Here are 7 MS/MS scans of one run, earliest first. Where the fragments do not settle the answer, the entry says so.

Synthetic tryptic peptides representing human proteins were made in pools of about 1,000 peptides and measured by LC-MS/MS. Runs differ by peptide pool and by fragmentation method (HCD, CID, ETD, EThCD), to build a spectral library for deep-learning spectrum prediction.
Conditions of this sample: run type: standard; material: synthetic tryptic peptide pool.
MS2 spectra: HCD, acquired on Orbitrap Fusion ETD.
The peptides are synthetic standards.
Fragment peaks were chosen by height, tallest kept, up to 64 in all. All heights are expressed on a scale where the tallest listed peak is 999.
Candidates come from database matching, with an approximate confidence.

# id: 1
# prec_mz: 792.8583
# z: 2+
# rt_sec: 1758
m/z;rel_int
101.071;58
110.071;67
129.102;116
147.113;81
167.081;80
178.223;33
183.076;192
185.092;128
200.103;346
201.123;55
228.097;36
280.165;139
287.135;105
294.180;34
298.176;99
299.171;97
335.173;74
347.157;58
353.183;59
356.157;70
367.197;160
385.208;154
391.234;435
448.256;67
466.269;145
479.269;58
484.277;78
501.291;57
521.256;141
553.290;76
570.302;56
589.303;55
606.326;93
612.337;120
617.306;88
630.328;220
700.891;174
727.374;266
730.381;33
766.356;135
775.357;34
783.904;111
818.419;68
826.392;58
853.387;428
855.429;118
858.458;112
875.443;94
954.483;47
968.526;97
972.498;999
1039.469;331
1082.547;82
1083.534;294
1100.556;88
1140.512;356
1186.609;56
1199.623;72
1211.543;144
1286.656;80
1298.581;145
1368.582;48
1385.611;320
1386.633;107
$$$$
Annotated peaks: {"Q immonium": 101.071, "y1-H2O": 129.102, "y1": 147.113, "b2-NH3": 183.076, "b2": 200.103, "b3": 287.135, "y2": 294.180, "SSAT internal": 347.157, "b4-H2O": 356.157, "y3": 391.234, "y5-NH3": 589.303, "y5": 606.326, "y6": 766.356, "y7": 853.387, "y8": 1039.469, "y9": 1140.512, "y10": 1211.543, "y11": 1298.581, "y12-NH3": 1368.582, "y12": 1385.611, "y12 13C": 1386.633}
Leading candidate: AQSSATWSC(+57.02)SQPFK
Reliability: very strong
PTMs: carbamidomethylation on C9
Chemical formula: C68H101N19O23S

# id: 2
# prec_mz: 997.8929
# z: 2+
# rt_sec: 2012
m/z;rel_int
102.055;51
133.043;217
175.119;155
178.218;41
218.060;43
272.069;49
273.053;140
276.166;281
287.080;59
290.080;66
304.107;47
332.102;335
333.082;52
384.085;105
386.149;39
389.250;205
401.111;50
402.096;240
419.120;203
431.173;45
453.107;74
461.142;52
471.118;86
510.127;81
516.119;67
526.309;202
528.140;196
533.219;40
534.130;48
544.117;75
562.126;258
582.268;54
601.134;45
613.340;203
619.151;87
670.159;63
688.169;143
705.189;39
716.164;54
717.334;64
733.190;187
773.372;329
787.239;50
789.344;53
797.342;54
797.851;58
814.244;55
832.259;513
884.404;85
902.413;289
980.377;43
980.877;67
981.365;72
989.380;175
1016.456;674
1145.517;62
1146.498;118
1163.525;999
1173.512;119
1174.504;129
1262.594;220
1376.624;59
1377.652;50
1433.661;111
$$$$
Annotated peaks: {"E immonium": 102.055, "C(cam) immonium": 133.043, "y1": 175.119, "C(+57.02)G internal": 218.060, "EC(+57.02)-H2O internal": 272.069, "b2": 273.053, "y2": 276.166, "EC(+57.02) internal": 290.080, "C(+57.02)GN internal": 332.102, "b3-H2O": 384.085, "y3": 389.250, "EEC(+57.02)-H2O internal": 401.111, "b3": 402.096, "EEC(+57.02) internal": 419.120, "C(+57.02)GNV internal": 431.173, "EC(+57.02)GN internal": 461.142, "y4": 526.309, "a4": 534.130, "b4-H2O": 544.117, "b4": 562.126, "y9^2": 582.268, "b5-H2O": 601.134, "y5": 613.340, "b5": 619.151, "a6": 705.189, "b6-NH3": 716.164, "y12^2": 717.334, "b6": 733.190, "y6": 773.372, "y13^2": 797.342, "y13^2 13C": 797.851, "b7-H2O": 814.244, "b7": 832.259, "y7-H2O": 884.404, "y7": 902.413, "precursor-NH3^2": 989.380, "y8": 1016.456, "y9-H2O": 1145.517, "y9-NH3": 1146.498, "y9": 1163.525, "y10": 1262.594, "y11": 1376.624, "y12": 1433.661}
Leading candidate: C(+39.99)EEC(+57.02)GNVFNEC(+57.02)SHLTR
Reliability: moderate

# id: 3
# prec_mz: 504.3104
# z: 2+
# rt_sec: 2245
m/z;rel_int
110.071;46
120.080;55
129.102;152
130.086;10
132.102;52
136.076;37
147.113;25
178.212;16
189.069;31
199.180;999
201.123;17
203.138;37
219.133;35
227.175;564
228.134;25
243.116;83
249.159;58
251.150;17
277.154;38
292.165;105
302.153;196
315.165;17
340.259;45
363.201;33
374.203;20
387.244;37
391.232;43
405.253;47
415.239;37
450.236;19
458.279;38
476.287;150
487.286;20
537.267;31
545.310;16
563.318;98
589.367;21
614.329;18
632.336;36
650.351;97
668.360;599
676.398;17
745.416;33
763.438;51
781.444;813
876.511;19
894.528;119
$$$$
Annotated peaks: {"y1": 132.102, "Y immonium": 136.076, "a2": 199.180, "y2-H2O": 201.123, "y2": 219.133, "b2": 227.175, "IY-CO internal": 249.159, "IY internal": 277.154, "YK internal": 292.165, "b3": 340.259, "YKA internal": 363.201, "KASS internal": 374.203, "IYK internal": 405.253, "YKAS internal": 450.236, "IYKA internal": 476.287, "y5-H2O": 487.286, "y6-H2O": 650.351, "y6": 668.360, "y7-H2O": 763.438, "y7": 781.444, "b8": 876.511, "y8": 894.528}
Leading candidate: LLIYKASSL
Reliability: very strong
PTMs: none
Chemical formula: C48H82N10O13

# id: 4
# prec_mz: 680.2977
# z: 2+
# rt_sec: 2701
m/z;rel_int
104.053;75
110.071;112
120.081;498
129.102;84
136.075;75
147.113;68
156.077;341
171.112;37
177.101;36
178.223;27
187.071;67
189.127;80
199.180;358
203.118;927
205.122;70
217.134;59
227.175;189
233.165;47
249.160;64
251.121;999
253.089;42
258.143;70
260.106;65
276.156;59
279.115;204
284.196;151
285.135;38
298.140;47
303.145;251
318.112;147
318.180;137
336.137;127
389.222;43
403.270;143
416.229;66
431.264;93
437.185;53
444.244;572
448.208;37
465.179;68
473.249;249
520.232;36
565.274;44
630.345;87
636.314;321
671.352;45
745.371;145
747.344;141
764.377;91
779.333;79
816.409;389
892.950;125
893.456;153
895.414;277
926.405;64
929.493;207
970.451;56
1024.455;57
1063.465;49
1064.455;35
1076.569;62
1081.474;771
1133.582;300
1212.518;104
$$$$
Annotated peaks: {"M immonium": 104.053, "H immonium": 110.071, "F immonium": 120.081, "Y immonium": 136.075, "y1": 156.077, "GL internal": 171.112, "GE internal": 187.071, "a2": 251.121, "MQ internal": 260.106, "b2": 279.115, "y2-H2O": 285.135, "y2": 303.145, "MGE internal": 318.112, "GLF internal": 318.180, "b3": 336.137, "y3": 416.229, "a4": 437.185, "y7^2": 448.208, "b4": 465.179, "y4": 473.249, "y5": 636.314, "y6-NH3": 747.344, "y6": 764.377, "y7": 895.414, "y8": 1024.455, "y9-H2O": 1063.465, "y9-NH3": 1064.455, "y9": 1081.474, "y10": 1212.518}
Leading candidate: FMGEMQYGLFH
Reliability: very strong
PTMs: none
Chemical formula: C63H86N14O16S2

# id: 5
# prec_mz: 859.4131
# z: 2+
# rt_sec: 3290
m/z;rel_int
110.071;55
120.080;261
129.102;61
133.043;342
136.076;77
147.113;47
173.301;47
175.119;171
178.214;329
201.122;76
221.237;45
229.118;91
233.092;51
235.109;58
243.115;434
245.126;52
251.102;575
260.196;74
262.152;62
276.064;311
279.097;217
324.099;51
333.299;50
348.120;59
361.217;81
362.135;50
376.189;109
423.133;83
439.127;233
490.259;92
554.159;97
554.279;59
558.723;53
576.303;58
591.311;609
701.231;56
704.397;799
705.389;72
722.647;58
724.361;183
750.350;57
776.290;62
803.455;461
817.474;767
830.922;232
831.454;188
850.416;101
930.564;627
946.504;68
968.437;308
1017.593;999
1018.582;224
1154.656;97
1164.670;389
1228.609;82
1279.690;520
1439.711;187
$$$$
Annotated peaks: {"F immonium": 120.080, "C(cam) immonium": 133.043, "Y immonium": 136.076, "y1": 175.119, "SL internal": 201.122, "EV internal": 229.118, "FS internal": 235.109, "y2-NH3": 245.126, "a2": 251.102, "y2": 262.152, "C(+57.02)D internal": 276.064, "b2": 279.097, "YC(+57.02) internal": 324.099, "y3": 361.217, "C(+57.02)DF internal": 423.133, "b3": 439.127, "y4": 490.259, "b4": 554.159, "y5": 591.311, "b5": 701.231, "y6": 704.397, "y6 13C": 705.389, "y7": 817.474, "precursor-H2O^2": 850.416, "y8": 930.564, "y9": 1017.593, "y9 13C": 1018.582, "y10": 1164.670, "y11": 1279.690, "y12": 1439.711}
Leading candidate: DYC(+57.02)DFSLLLTEVSR
Reliability: very strong
PTMs: carbamidomethylation on C3
Chemical formula: C75H116N18O26S

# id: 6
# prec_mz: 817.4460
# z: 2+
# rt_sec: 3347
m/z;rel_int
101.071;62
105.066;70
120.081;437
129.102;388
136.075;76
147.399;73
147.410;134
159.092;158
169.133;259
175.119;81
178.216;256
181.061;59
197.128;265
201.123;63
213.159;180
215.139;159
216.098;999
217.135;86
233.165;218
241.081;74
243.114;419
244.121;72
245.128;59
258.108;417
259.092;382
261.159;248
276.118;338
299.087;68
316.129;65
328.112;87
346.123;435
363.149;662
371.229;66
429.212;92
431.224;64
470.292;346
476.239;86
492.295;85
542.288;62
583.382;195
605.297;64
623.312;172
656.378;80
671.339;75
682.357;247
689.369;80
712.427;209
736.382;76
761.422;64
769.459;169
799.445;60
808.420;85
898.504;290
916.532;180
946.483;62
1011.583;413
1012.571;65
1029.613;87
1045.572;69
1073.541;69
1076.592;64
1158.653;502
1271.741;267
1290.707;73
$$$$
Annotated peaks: {"Q immonium": 101.071, "F immonium": 120.081, "W immonium": 159.092, "IS internal": 201.123, "VL internal": 213.159, "a2": 215.139, "SQ internal": 216.098, "LF-CO internal": 233.165, "y2-H2O": 258.108, "y2-NH3": 259.092, "LF internal": 261.159, "y2": 276.118, "EW internal": 316.129, "y3-NH3": 346.123, "y3": 363.149, "b3": 371.229, "LEW internal": 429.212, "b4": 470.292, "y4": 476.239, "b5": 583.382, "y5-H2O": 605.297, "y5": 623.312, "b6": 712.427, "y6": 736.382, "precursor-H2O^2": 808.420, "b7": 898.504, "b8": 1011.583, "b8 13C": 1012.571, "b9": 1158.653, "b10": 1271.741}
Leading candidate: IEKVLEWLFISQE
Reliability: very strong
PTMs: none
Chemical formula: C78H120N16O22

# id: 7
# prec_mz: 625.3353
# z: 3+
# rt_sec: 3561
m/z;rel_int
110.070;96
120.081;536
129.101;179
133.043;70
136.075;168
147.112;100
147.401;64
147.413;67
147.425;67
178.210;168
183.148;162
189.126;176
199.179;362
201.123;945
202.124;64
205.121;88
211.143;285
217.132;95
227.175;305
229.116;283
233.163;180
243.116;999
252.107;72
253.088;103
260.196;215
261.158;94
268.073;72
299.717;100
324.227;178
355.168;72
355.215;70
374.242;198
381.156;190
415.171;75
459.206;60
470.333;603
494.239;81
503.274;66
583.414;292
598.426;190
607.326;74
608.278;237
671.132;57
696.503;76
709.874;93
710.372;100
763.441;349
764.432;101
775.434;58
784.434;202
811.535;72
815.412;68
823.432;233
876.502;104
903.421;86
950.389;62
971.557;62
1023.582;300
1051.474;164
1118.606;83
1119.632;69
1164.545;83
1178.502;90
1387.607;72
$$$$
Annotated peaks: {"H immonium": 110.070, "F immonium": 120.081, "y1-H2O": 129.101, "C(cam) immonium": 133.043, "Y immonium": 136.075, "y1": 147.112, "a2": 201.123, "a2 13C": 202.124, "b2": 229.116, "y2": 260.196, "LLP internal": 324.227, "NHY internal": 415.171, "y4": 470.333, "y5": 583.414, "y6": 696.503, "y11^2": 709.874, "y11^2 13C": 710.372, "y7": 811.535, "y13^2": 823.432, "b7": 903.421, "y8": 971.557, "y9": 1118.606, "b9": 1178.502, "b11-NH3": 1387.607}
Leading candidate: DLINHYFC(+57.02)DLLPLLK
Reliability: very strong
PTMs: carbamidomethylation on C8
Chemical formula: C88H136N20O23S